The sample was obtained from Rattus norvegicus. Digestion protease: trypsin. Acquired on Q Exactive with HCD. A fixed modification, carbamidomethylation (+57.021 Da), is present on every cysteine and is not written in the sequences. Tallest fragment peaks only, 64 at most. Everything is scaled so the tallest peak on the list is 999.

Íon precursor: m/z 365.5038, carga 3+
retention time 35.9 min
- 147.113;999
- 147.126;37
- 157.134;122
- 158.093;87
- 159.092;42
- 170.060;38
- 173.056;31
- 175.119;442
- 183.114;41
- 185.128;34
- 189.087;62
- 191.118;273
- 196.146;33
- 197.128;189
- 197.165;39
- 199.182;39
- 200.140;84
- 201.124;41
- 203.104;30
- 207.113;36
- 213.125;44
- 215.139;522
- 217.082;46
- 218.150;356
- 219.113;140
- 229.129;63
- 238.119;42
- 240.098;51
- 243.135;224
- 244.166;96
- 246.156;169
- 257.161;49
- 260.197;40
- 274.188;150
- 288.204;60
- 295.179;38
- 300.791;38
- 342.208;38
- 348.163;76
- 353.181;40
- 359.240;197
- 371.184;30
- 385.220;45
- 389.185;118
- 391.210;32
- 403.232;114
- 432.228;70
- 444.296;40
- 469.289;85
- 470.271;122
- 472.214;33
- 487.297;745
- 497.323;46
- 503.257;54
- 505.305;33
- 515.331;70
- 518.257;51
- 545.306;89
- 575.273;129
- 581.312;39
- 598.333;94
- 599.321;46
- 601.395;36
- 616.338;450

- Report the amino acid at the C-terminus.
  Arginine (R)

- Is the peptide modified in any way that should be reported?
  None.

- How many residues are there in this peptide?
  A total of 9 residues.

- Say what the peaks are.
  175.119 = y1, 274.188 = y2, 575.273 = y5, 389.185 = b3, 403.232 = y3, 158.093 = y1-NH3, 518.257 = y4, 257.161 = y2-NH3, 385.220 = y3-H2O

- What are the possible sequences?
  KMEMGDEVR 99%

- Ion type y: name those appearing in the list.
  y1, y2, y3, y4 and y5.

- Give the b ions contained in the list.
  b3.

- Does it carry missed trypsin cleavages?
  1 missed, following K1.